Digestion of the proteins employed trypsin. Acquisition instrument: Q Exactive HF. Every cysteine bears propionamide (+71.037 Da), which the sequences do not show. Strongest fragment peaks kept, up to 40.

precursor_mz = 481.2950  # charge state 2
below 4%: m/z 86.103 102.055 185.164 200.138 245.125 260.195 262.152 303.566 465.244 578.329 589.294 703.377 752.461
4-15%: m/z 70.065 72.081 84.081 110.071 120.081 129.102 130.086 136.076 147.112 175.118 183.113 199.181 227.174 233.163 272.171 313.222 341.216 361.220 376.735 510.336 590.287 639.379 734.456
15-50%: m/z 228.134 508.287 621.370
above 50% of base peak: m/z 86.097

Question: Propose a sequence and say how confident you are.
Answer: GGIILFVSR 0.99

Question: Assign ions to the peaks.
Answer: 86.097 imm. L/I | 621.370 y5+ | 508.287 y4+ | 228.134 b3+ | 734.456 y6+ | 120.081 imm. F | 72.081 imm. V | 175.118 y1+ | 199.181 internal II-CO | 341.216 b4+ | 313.222 a4+ | 361.220 y3+ | 227.174 internal II | 200.138 a3+ | 262.152 y2+ | 245.125 y2-NH3+